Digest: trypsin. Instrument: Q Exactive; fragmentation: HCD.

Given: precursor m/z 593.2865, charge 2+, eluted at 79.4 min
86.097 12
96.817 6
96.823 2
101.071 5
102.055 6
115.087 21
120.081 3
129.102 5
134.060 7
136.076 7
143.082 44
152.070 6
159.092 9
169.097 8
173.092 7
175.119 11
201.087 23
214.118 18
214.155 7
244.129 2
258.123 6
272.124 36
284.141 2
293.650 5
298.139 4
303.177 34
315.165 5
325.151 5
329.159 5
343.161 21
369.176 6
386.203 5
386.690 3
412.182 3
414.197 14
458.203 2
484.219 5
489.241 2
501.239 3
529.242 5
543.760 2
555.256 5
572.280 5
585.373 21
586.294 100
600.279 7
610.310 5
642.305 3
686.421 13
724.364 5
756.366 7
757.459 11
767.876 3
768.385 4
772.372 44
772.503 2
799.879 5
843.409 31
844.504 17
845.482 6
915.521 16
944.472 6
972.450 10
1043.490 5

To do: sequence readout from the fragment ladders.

The 2+ precursor ion, m/z 593.2865, has neutral mass 1184.558 Da.

Series: y; read from: C-terminus; start: water plus a proton (19.018):
y1 175.119: +156.101 = R
y2 303.177: +128.058 = Q
y? 489.241: +186.064 = possibly W, or A + D, or E + G
y? 586.294: +97.053 = P
y? 772.372: +186.078 = W
y? 843.409: +71.037 = A
y? 972.450: +129.041 = E
y? 1043.490: +71.040 = A
Intact peptide (MH+) less the final y ion: 142.08 = perhaps A + A

b series (read from the N-terminus; start 1.007, a proton):
b2 143.082: +142.075 = perhaps A + A
b3 214.118: +71.036 = A
b4 343.161: +129.043 = E
b5 414.197: +71.036 = A
b6 600.279: +186.082 = W

Reading, N- to C-terminus: {142.075}AEAWP{186.064}QR (unresolved stretches are given as masses).

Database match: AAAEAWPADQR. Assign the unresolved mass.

AA weighs 142.074, for the gap of 142.075.
AD weighs 186.064, for the gap of 186.064.
Calculated mass 1184.557 Da; observed 1184.558 Da.

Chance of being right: 99%
Explained peaks: 101.071: imm. Q; 102.055: imm. E; 115.087: a2; 143.082: b2; 159.092: imm. W; 169.097: int PA; 173.092: int AE-28; 175.119: y1; 201.087: int AE; 214.118: b3; 258.123: int AW; 272.124: int AAE; 284.141: int WP; 293.650: y5^2+; 303.177: y2; 315.165: a4; 325.151: b4-18; 343.161: b4; 386.203: a5; 386.690: y6^2+; 412.182: int PADQ; 414.197: b5; 458.203: int AEAW; 484.219: int EAWP; 489.241: y4; 572.280: a6; 586.294: y5; 600.279: b6; 772.372: y6; 843.409: y7; 972.450: y8; 1043.490: y9